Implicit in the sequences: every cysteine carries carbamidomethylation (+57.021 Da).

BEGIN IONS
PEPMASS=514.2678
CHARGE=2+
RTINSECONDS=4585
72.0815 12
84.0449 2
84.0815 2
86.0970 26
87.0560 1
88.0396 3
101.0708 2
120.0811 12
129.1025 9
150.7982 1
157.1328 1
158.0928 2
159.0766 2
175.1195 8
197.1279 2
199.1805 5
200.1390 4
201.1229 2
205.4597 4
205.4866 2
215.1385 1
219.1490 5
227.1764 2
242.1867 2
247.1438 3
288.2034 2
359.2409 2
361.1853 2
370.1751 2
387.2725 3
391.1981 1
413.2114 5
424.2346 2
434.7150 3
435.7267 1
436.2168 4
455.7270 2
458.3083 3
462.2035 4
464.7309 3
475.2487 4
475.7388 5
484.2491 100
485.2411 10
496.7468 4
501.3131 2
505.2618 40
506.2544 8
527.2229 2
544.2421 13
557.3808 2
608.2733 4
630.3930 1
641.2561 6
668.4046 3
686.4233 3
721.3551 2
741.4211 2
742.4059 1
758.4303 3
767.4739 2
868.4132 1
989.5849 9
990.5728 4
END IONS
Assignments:
Imm-V	72.0815
Imm-L/I	86.0970
Imm-N	87.0560
Imm-F	120.0811
y1-NH3+	158.0928
y1+	175.1195
a2+	219.1490
b2+	247.1438
y2+	288.2034
y3+	387.2725
y6++	391.1981
y7-H2O++	455.7270
y7++	464.7309
y4+	501.3131
prec-H2O++	505.2618
b4+	527.2229
b5+	641.2561
Suggested sequence: VFLENVIR plus a calcium ion in place of two protons (+37.947 Da), site not determined
Confidence: 0.70
Precursor neutral mass: 1026.521 Da

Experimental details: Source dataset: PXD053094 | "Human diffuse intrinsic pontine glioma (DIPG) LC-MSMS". Derived from Homo sapiens. Sample details: material: anti-Flag immunoprecipitate from whole-cell lysate; extract: Flag affinity pull-down, SDS-PAGE gel bands. The enzyme used for digestion was trypsin. Instrument: Q Exactive HF (fragmentation by HCD).